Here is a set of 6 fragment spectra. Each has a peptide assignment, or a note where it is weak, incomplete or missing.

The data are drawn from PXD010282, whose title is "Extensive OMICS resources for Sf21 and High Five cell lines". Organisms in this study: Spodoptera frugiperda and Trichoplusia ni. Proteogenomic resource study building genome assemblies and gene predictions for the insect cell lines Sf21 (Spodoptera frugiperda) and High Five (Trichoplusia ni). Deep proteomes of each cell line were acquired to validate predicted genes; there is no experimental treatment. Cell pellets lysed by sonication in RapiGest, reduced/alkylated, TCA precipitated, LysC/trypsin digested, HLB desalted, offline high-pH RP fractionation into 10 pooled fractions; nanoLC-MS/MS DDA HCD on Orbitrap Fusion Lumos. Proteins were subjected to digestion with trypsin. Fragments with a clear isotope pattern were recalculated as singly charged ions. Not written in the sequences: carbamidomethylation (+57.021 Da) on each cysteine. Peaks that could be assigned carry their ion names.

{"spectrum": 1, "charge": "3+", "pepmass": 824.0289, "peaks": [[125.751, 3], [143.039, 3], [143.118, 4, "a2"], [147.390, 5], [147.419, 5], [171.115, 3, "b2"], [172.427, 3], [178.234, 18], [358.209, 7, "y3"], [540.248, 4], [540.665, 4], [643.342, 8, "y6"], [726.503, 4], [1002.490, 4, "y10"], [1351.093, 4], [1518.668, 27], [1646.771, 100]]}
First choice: AVDMDMGMTNVNSTGSSQPSTPNK selected as M+1
Estimated probability: 0.60
Could also be: none

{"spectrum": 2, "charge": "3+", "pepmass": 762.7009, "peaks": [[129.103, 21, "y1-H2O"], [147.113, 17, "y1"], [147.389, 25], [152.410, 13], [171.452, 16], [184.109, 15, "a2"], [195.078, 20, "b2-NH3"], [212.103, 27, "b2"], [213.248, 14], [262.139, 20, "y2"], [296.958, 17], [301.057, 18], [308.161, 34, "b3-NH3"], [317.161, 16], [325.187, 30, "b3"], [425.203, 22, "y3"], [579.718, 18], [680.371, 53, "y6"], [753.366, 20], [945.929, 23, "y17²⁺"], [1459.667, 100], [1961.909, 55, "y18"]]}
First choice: NPLASTYTASNQKDN[+0.9840]GVVYDK
Estimated probability: 0.80
Could also be: NPLASTYTASN[+0.9840]QKDNGVVYDK (0.05)

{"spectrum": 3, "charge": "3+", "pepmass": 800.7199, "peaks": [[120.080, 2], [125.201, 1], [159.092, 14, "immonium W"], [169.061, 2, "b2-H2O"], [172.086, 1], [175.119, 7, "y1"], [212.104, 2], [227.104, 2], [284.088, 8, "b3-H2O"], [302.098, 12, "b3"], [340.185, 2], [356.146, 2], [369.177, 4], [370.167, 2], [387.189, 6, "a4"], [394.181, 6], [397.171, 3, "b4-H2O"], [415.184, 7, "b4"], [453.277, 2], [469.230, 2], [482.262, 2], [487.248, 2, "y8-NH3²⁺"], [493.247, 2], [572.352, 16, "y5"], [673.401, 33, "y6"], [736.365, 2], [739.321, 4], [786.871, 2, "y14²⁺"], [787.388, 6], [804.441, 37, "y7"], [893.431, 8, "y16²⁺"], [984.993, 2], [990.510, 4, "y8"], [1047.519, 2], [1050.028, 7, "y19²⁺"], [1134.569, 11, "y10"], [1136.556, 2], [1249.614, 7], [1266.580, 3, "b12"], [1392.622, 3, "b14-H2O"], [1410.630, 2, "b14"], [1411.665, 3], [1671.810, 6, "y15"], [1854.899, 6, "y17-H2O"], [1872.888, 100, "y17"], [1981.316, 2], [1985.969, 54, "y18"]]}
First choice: EGDLISNVTSIDSGWMTGQVLR and a sodium ion in place of a proton (+21.982 Da), position not fixed by the fragments
Estimated probability: 0.90
Could also be: none

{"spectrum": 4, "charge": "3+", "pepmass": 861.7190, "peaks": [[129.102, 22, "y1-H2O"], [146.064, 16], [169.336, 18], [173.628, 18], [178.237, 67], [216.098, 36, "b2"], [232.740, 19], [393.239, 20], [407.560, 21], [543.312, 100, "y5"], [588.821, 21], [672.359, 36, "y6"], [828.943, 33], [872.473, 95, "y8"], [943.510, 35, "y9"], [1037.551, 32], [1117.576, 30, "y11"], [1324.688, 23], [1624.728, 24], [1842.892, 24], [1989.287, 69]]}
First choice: SQMSFGSGFGSSSMSSSASIEPVAEK selected as M+1
Estimated probability: 0.60
Could also be: none

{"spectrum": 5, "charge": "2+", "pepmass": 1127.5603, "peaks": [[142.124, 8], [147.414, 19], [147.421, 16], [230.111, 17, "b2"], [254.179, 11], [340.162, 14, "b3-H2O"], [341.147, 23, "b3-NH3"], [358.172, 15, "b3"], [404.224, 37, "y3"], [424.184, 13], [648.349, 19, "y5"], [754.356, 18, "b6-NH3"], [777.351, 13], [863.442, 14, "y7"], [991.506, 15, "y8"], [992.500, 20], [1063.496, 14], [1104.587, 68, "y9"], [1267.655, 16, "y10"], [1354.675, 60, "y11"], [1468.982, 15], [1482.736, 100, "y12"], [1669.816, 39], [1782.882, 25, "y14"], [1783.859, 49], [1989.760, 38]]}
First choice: QTQINWQSYLQSQMITQR selected as M+1
Estimated probability: 0.99
Could also be: none

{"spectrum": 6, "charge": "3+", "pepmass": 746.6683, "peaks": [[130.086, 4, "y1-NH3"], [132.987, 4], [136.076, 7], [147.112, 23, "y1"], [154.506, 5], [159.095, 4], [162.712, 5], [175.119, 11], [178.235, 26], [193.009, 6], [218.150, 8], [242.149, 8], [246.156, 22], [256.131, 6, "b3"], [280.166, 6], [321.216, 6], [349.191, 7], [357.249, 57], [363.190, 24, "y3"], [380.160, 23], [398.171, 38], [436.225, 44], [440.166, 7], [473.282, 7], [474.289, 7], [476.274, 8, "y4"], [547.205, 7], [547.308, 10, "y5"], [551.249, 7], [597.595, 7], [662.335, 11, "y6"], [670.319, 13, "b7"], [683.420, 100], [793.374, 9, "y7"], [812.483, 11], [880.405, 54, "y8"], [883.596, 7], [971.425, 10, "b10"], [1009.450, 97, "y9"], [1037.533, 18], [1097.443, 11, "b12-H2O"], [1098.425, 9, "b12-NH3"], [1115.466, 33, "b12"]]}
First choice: SPASQAQGEDSGIESMDALSEK selected as M+1
Estimated probability: 0.99
Could also be: none